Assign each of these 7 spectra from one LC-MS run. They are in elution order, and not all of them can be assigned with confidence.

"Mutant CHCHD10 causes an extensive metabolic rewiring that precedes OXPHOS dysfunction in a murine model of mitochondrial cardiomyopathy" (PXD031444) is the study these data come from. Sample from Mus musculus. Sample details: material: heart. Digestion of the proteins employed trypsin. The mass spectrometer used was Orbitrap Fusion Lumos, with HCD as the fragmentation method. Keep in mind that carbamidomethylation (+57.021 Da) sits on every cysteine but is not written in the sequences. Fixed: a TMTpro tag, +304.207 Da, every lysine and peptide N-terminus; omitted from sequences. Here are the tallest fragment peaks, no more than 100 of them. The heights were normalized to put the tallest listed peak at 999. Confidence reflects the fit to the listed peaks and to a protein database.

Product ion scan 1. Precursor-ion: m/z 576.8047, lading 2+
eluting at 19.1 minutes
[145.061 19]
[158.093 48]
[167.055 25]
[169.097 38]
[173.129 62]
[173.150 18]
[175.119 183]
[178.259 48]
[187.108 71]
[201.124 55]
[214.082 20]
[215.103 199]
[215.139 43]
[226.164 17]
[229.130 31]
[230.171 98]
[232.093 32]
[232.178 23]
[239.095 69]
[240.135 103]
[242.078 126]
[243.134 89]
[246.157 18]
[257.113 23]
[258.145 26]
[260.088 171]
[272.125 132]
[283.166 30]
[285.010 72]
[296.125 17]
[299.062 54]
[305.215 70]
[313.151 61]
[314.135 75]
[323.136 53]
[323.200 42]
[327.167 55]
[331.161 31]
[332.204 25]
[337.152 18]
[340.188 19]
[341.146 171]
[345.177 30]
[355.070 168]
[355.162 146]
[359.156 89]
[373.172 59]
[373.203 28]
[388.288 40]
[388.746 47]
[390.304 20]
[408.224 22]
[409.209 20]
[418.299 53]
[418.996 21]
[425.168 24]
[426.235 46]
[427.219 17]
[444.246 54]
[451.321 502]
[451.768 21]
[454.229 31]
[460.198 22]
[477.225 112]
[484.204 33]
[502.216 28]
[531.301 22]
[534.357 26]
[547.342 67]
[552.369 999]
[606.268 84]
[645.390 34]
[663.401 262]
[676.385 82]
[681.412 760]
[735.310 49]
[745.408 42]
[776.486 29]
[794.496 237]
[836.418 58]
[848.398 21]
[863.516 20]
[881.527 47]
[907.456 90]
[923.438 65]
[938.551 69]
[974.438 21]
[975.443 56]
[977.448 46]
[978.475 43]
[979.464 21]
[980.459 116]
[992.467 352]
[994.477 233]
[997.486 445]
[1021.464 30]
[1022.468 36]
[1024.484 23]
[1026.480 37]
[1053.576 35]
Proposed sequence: IEECAAR
ID confidence: 0.90
Fragment assignments: 158.093 = y1-NH3; 175.119 = y1; 229.130 = y2-NH3; 246.157 = y2; 305.215 = cleaved tag; 359.156 = y6-H2O++; 390.304 = a1; 418.299 = b1; 460.198 = y4-NH3; 477.225 = y4; 547.342 = b2; 606.268 = y5; 676.385 = b3; 735.310 = y6; 836.418 = b4; 907.456 = b5

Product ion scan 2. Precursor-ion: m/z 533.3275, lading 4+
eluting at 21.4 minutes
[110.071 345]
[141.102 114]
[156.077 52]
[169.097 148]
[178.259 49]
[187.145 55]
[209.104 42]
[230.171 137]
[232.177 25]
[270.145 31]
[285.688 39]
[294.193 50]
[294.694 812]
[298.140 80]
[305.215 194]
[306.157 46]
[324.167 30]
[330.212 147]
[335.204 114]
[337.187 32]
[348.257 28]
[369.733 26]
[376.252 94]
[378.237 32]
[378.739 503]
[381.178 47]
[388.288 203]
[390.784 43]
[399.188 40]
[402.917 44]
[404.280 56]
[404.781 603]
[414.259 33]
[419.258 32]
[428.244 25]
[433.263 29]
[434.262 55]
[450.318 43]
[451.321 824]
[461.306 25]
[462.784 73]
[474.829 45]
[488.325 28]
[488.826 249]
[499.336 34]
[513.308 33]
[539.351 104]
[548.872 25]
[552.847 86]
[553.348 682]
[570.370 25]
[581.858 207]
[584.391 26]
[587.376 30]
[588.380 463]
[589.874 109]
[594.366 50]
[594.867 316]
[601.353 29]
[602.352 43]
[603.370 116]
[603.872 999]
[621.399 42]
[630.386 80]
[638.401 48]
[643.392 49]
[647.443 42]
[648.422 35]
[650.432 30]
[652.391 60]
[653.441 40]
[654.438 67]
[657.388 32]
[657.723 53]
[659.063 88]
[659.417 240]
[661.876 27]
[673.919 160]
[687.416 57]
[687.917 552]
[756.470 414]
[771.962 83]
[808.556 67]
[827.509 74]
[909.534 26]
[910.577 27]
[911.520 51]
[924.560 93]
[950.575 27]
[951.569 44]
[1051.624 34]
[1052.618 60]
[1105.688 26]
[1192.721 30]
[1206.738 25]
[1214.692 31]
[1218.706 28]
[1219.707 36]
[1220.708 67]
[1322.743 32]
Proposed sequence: AKPAETPAPAHK
ID confidence: 0.99
Fragment assignments: 110.071 = immonium H; 141.102 = int. PA-CO; 169.097 = int. PA; 209.104 = int. AH; 270.145 = int. TPA; 294.694 = y2++; 298.140 = int. PAE; 305.215 = cleaved tag; 306.157 = int. PAH; 330.212 = y3++; 337.187 = int. PAPA; 348.257 = a1; 376.252 = b1; 378.739 = y4++; 399.188 = int. PAET; 404.781 = b2++; 414.259 = y5++; 451.321 = y1; 462.784 = y6++; 488.826 = b4++; 513.308 = y7++; 553.348 = b5++; 570.370 = y2-H2O; 588.380 = y2; 594.867 = b6-H2O++; 603.872 = b6++; 643.392 = b7-H2O++; 659.417 = y3; 661.876 = y10++; 687.917 = b8++; 756.470 = y4; 771.962 = b10++; 808.556 = b2; 827.509 = y5; 924.560 = y6; 1105.688 = b5; 1206.738 = b6; 1322.743 = y10

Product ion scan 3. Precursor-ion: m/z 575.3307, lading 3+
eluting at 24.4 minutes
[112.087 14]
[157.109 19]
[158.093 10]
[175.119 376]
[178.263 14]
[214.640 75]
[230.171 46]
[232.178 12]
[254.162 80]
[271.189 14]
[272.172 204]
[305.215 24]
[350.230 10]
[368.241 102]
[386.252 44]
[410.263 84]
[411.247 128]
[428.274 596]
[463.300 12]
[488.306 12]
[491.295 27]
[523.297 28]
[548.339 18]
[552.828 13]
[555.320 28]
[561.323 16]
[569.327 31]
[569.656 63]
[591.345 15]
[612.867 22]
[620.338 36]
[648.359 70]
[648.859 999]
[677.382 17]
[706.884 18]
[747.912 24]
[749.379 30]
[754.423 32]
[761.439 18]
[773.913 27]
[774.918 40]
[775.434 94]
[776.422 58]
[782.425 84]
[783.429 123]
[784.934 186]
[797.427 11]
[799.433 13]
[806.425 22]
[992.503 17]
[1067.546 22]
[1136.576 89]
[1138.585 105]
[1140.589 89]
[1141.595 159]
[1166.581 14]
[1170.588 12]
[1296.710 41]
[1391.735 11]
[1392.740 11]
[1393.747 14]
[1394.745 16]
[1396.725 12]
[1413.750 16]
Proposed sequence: WEEKDPRR
ID confidence: 0.99
Fragment assignments: 112.087 = immonium R-NH3; 157.109 = y1-H2O; 158.093 = y1-NH3; 175.119 = y1; 214.640 = y3++; 254.162 = int. PR; 305.215 = cleaved tag; 410.263 = y3-H2O; 411.247 = y3-NH3; 428.274 = y3; 463.300 = a1; 488.306 = y5++; 491.295 = b1; 548.339 = int. KD; 552.828 = y6++; 569.327 = parent-H2O+++; 569.656 = parent-NH3+++; 591.345 = b4++; 620.338 = b2; 648.859 = b5++; 677.382 = int. EKD; 749.379 = b3; 775.434 = b7++; 806.425 = int. EEKD; 1296.710 = b5

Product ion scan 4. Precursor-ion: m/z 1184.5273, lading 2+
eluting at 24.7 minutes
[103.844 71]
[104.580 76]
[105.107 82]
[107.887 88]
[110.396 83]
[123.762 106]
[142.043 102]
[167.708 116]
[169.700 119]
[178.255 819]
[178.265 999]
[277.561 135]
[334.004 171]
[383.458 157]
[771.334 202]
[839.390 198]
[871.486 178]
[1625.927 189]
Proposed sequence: TGCTDINECEIGAHNCGR
ID confidence: 0.60
Fragment assignments: 771.334 = y7; 839.390 = b5

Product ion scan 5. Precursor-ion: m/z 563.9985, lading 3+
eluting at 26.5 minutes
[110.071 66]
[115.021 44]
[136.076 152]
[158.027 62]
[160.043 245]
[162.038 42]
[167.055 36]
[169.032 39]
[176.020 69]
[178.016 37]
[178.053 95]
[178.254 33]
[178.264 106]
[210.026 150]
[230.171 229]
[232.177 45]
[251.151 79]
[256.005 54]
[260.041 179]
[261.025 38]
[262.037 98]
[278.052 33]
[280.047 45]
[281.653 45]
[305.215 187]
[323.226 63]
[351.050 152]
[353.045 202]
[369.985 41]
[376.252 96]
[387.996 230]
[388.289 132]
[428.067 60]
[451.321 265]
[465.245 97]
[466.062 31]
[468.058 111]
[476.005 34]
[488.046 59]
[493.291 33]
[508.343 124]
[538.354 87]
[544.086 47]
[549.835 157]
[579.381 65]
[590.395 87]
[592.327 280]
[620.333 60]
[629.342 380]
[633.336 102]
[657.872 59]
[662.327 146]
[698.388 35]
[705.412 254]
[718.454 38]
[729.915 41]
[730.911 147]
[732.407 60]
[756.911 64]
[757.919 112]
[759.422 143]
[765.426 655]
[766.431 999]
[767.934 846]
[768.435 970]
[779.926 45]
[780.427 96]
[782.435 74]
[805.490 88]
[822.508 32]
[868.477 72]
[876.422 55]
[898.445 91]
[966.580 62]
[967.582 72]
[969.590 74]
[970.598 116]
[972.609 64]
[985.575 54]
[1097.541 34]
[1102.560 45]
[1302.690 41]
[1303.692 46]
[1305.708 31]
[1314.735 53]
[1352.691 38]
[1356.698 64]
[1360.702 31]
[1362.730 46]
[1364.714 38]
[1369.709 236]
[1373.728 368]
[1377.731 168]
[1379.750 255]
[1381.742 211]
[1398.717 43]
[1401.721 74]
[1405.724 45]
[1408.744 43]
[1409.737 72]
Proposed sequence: ASEIYSQRK
ID confidence: 0.90
Fragment assignments: 136.076 = immonium Y; 305.215 = cleaved tag; 376.252 = b1; 451.321 = y1; 493.291 = y5++; 549.835 = y6++; 590.395 = y2-NH3; 592.327 = b3; 620.333 = b8++; 657.872 = y8++; 705.412 = b4; 718.454 = y3-NH3; 805.490 = y4-NH3; 822.508 = y4; 868.477 = b5; 985.575 = y5; 1314.735 = y8

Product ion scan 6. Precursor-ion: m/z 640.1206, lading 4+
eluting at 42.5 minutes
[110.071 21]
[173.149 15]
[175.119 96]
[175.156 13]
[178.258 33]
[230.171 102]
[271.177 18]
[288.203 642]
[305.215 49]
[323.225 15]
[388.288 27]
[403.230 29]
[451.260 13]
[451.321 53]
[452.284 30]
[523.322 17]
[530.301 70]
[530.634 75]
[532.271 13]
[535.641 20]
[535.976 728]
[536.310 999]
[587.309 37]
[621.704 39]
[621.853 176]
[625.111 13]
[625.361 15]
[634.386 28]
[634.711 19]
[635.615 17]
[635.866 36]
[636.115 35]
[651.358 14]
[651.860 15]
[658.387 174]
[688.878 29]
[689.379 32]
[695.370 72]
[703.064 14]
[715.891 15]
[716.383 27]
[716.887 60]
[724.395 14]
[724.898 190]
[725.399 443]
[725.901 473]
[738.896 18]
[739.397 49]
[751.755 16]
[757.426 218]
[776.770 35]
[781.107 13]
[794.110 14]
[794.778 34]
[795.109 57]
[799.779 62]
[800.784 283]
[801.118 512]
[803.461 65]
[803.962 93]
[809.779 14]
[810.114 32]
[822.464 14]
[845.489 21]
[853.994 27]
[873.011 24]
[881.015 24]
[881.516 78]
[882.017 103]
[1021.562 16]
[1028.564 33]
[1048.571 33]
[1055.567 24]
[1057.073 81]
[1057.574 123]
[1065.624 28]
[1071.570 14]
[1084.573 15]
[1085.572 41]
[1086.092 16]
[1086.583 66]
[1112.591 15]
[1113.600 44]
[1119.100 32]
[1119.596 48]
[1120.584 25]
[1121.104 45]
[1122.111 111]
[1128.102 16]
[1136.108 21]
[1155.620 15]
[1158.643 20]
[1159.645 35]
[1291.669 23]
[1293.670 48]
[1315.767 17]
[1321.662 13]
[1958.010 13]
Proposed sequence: FAGDKDHLTKEDLR
ID confidence: 0.99
Fragment assignments: 110.071 = immonium H; 175.119 = y1; 271.177 = y2-NH3; 288.203 = y2; 305.215 = cleaved tag; 403.230 = y3; 452.284 = b1; 523.322 = b2; 532.271 = y4; 621.704 = y10+++; 621.853 = b6++; 635.615 = parent-H2O++++; 635.866 = parent-NH3++++; 636.115 = parent-NH3++++ 13C; 658.387 = y8++; 695.370 = b4; 757.426 = b12+++; 1065.624 = y6; 1315.767 = y8

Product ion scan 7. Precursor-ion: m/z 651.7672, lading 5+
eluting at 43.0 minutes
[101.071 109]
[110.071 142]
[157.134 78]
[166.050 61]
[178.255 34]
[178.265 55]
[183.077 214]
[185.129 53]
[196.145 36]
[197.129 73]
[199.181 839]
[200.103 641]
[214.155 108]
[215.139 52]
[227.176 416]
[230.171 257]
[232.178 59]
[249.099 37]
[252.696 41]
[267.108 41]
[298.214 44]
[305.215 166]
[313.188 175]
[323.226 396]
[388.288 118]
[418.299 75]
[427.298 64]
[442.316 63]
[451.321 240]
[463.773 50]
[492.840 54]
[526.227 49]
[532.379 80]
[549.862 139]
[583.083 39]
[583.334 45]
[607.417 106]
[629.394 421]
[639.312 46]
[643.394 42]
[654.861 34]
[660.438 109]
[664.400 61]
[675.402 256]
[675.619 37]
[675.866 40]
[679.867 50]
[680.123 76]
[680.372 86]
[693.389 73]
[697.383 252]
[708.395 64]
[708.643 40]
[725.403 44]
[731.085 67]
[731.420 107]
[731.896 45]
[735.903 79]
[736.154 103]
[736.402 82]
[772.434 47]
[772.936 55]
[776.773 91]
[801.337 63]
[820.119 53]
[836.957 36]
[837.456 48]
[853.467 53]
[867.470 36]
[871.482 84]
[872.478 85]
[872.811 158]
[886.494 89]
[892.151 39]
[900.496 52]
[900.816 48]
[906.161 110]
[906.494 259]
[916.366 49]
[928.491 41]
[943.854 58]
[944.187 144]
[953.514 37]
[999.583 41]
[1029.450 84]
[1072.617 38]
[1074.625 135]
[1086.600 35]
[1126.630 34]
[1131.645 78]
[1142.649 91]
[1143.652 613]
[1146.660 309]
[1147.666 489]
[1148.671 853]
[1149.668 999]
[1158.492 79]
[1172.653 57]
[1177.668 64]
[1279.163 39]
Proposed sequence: ILAQITGTEHLTESENDNTKK
ID confidence: 0.90
Fragment assignments: 101.071 = immonium Q; 110.071 = immonium H; 305.215 = cleaved tag; 418.299 = b1; 442.316 = y2++; 451.321 = y1; 492.840 = y3++; 549.862 = y4++; 664.400 = y6++; 772.434 = y8++; 772.936 = y8++ 13C; 836.957 = y9++; 837.456 = y9++ 13C